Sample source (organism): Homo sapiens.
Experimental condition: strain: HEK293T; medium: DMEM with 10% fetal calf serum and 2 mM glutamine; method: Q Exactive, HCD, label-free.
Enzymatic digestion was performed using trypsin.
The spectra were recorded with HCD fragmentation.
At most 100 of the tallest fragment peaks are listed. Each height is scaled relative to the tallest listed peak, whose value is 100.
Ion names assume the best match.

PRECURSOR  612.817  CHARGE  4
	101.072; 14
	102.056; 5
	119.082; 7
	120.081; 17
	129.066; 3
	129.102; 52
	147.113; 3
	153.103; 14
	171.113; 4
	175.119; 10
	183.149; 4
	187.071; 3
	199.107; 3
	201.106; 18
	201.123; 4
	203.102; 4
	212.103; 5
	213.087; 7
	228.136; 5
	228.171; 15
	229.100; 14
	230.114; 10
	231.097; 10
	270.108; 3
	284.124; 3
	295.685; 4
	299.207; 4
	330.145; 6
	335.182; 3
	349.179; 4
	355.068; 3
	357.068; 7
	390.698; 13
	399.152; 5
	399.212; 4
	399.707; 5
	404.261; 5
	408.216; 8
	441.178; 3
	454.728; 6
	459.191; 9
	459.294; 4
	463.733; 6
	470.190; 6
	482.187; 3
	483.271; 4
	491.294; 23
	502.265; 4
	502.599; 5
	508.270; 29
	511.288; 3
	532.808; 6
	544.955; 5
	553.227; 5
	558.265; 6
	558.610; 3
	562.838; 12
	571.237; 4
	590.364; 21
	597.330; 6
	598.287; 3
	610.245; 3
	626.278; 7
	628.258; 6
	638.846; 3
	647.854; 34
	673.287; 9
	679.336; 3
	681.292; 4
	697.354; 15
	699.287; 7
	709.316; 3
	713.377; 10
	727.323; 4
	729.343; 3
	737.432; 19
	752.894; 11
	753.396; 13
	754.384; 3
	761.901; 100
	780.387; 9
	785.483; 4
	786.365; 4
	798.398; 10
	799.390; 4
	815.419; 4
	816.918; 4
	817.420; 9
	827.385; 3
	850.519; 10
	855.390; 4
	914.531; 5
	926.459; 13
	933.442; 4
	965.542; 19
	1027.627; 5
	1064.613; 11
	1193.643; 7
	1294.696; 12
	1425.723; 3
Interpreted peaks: 101.072 imm. Q; 102.056 imm. E; 120.081 imm. F; 175.119 y1; 187.071 internal-GE; 201.106 internal-PM-CO; 203.102 internal-ET-CO; 212.103 internal-TQ-H2O; 213.087 internal-PD; 228.171 b2; 229.100 internal-PM; 230.114 internal-TQ; 231.097 internal-ET; 270.108 internal-PDG; 284.124 internal-APD; 295.685 y5 2+; 299.207 b3; 330.145 internal-PMT; 349.179 b7 2+; 390.698 b8-H2O 2+; 399.152 internal-PDGE; 399.707 b8 2+; 404.261 y3; 454.728 b9-H2O 2+; 459.191 internal-PMTE; 463.733 b9 2+; 483.271 y8 2+; 491.294 y4; 508.270 y13 3+; 511.288 b5; 532.808 y9 2+; 590.364 y5; 597.330 y10 2+; 628.258 internal-PDGETQ; 638.846 y11-H2O 2+; 647.854 y11 2+; 673.287 internal-PMTEVD; 679.336 b7-H2O; 697.354 b7; 713.377 y12 2+; 737.432 y6; 752.894 y13-H2O 2+; 753.396 y13-NH3 2+; 761.901 y13 2+; 780.387 b8-H2O; 798.398 b8; 816.918 y14-H2O 2+; 817.420 y14-NH3 2+; 850.519 y7; 926.459 b9; 965.542 y8; 1064.613 y9; 1193.643 y10; 1294.696 y11
Best candidate: VKAPDGETQPMTEVDLFVSTKR, 0.98
Theoretical neutral mass: 2447.2366 Da | Neutral mass: 2447.239 Da | Stretches of unproven order: V1-K2, P4-D5, G6-E7, T20-K21